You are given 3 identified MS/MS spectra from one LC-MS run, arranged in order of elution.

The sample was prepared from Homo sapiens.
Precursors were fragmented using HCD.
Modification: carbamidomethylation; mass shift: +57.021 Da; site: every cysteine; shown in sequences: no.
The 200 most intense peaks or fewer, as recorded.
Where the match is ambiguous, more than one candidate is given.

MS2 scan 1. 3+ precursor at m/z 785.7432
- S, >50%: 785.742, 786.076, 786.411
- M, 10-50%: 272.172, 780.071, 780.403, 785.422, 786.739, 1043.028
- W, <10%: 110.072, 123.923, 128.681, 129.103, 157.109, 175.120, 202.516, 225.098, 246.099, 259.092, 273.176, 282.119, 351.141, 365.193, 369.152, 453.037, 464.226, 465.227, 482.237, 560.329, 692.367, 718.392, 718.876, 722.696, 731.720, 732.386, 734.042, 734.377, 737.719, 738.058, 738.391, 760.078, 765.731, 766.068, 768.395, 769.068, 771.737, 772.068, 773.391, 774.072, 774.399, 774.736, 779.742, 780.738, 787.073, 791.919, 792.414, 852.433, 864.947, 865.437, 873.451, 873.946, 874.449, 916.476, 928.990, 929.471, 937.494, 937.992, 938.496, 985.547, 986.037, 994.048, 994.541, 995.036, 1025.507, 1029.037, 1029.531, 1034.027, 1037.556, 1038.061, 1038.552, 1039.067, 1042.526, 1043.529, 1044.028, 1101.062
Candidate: GSHSLKYFHTSVSRPGRGEPR - 90%
Elemental formula: C102H159N35O30 | Calculated monoisotopic mass: 2354.1992 Da | Stretches of unproven order: G1-H3, H9-E19
Labelled peaks: 110.072 [immonium H], 157.109 [y1-H2O], 175.120 [y1], 225.098 [int(SH)], 272.172 [y2], 273.176 [y2 iso1], 282.119 [b3], 351.141 [b4-H2O], 369.152 [b4], 464.226 [b5-H2O], 465.227 [b5-H2O iso1], 482.237 [b5], 718.392 [y13++], 773.391 [b7], 779.742 [precursor-H2O+++], 780.071 [precursor-NH3+++], 780.403 [precursor-NH3+++ iso1], 780.738 [precursor-NH3+++ iso2], 785.742 [precursor+++], 786.076 [precursor+++ iso1], 786.411 [precursor+++ iso2], 786.739 [precursor+++ iso3], 791.919 [y14++], 792.414 [y14++ iso1], 864.947 [y15-NH3++], 873.451 [y15++], 873.946 [y15++ iso1], 874.449 [y15++ iso2], 928.990 [y16-NH3++], 937.494 [y16++], 937.992 [y16++ iso1], 938.496 [y16++ iso2], 994.048 [y17++], 994.541 [y17++ iso1], 995.036 [y17++ iso2], 1029.037 [y18-NH3++], 1029.531 [y18-NH3++ iso1], 1034.027 [b19-NH3++], 1037.556 [y18++], 1038.061 [y18++ iso1], 1042.526 [b19++], 1043.028 [b19++ iso1], 1043.529 [b19++ iso2], 1044.028 [b19++ iso3]

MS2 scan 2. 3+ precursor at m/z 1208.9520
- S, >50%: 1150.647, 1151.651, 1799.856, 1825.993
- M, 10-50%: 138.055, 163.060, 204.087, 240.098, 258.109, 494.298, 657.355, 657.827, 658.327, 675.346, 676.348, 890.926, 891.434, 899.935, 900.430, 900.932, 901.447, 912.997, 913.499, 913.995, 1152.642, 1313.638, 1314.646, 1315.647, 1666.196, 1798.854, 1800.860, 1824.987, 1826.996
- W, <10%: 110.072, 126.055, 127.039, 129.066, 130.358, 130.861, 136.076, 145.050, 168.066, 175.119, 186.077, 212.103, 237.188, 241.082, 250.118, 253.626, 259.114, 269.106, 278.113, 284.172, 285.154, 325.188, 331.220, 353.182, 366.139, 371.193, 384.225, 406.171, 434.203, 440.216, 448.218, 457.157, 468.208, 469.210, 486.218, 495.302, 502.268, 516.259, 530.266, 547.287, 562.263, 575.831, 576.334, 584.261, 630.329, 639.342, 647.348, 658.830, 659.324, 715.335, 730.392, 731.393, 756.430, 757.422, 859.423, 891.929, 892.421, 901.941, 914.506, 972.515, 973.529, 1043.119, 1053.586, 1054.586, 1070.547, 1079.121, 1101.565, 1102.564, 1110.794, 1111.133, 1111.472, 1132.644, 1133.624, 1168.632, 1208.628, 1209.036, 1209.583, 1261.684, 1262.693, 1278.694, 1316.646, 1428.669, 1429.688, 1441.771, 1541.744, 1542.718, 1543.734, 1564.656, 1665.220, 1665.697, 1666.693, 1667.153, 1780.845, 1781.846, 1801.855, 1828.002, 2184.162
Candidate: GVGPLPVVLFNGM(+15.99)PFEREQLDPDELETITMHK - 90%
Elemental formula: C162H254N40O50S2 | Calculated monoisotopic mass: 3623.8004 Da | Stretches of unproven order: G1-G12, M13-R17, E18-Q19, P22-D23, T27-I28, T29-M30, H31-K32
Labelled peaks: 110.072 [immonium H], 250.118 [y4-NH3++], 284.172 [y2], 353.182 [int(EQL-H2O)], 371.193 [int(EQL)], 457.157 [int(DPDE)], 486.218 [int(EQLD)], 516.259 [y4], 562.263 [int(FERE)], 730.392 [y6], 731.393 [y6 iso1], 859.423 [y7], 890.926 [y15-H2O++], 891.434 [y15-H2O++ iso1], 891.929 [y15-H2O++ iso2], 899.935 [y15++], 900.430 [y15++ iso1], 900.932 [y15++ iso2], 972.515 [y8], 1101.565 [y9], 1102.564 [y9 iso1], 1132.644 [b12-H2O], 1133.624 [b12-NH3], 1150.647 [b12], 1151.651 [b12 iso1], 1313.638 [y11], 1314.646 [y11 iso1], 1315.647 [y11 iso2], 1316.646 [y11 iso3], 1428.669 [y12], 1541.744 [y13], 1780.845 [y15-H2O], 1781.846 [y15-H2O iso1], 1798.854 [y15], 1799.856 [y15 iso1], 1800.860 [y15 iso2], 1801.855 [y15 iso3]

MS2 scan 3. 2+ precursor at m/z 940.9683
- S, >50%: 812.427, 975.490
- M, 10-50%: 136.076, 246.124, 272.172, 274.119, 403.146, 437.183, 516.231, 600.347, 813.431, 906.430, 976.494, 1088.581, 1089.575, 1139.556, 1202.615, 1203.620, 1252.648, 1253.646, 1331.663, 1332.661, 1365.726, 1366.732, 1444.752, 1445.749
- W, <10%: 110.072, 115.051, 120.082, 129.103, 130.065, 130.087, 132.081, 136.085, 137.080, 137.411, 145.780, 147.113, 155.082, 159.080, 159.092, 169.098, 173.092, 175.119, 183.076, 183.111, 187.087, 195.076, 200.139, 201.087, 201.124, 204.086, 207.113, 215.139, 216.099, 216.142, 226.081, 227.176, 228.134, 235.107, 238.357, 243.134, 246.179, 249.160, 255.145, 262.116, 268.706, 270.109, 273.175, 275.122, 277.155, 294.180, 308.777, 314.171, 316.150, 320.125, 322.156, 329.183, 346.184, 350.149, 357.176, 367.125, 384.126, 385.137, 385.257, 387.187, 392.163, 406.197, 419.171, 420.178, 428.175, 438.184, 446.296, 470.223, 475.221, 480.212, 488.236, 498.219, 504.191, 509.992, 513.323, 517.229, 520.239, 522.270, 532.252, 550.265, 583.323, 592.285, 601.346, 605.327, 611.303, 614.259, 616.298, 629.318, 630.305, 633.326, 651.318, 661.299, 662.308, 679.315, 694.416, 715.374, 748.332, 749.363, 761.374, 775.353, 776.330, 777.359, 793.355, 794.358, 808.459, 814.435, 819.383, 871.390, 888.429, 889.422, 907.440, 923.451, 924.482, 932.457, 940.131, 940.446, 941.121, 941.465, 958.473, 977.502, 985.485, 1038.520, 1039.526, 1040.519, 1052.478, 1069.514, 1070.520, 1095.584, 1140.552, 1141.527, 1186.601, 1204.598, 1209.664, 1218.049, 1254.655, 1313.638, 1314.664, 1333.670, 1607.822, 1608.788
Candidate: SWYLENIYPDSQIPR - 99%
Elemental formula: C87H125N21O26 | Calculated monoisotopic mass: 1879.9105 Da | Stretches of unproven order: S1-W2
Labelled peaks: 136.076 [immonium Y], 137.080 [immonium Y iso1], 159.092 [immonium W], 175.119 [y1], 200.139 [int(NI-CO)], 215.139 [int(LE-CO)], 216.099 [int(SQ)], 228.134 [int(NI)], 243.134 [int(LE)], 246.124 [a2], 249.160 [int(YL-CO)], 255.145 [y2-NH3], 272.172 [y2], 273.175 [y2 iso1], 274.119 [b2], 275.122 [b2 iso1], 277.155 [int(YL)], 322.156 [int(WY-CO)], 329.183 [int(SQI)], 350.149 [int(WY)], 357.176 [int(LEN)], 385.257 [y3], 406.197 [int(YLE)], 419.171 [b3-H2O], 428.175 [int(PDSQ)], 437.183 [b3], 438.184 [b3 iso1], 513.323 [y4], 520.239 [int(YLEN)], 522.270 [a4], 532.252 [b4-H2O], 550.265 [b4], 583.323 [y5-NH3], 600.347 [y5], 601.346 [y5 iso1], 651.318 [a5], 661.299 [b5-H2O], 662.308 [b5-H2O iso1], 679.315 [b5], 715.374 [y6], 775.353 [b6-H2O], 776.330 [b6-NH3], 793.355 [b6], 794.358 [b6 iso1], 812.427 [y7], 813.431 [y7 iso1], 814.435 [y7 iso2], 888.429 [b7-H2O], 889.422 [b7-NH3], 906.430 [b7], 907.440 [b7 iso1], 932.457 [precursor-NH3++], 958.473 [y8-NH3], 975.490 [y8], 976.494 [y8 iso1], 977.502 [y8 iso2], 1052.478 [b8-NH3], 1069.514 [b8], 1070.520 [b8 iso1], 1088.581 [y9], 1089.575 [y9 iso1], 1202.615 [y10], 1203.620 [y10 iso1], 1313.638 [y11-H2O], 1331.663 [y11], 1332.661 [y11 iso1], 1333.670 [y11 iso2], 1444.752 [y12], 1445.749 [y12 iso1], 1607.822 [y13]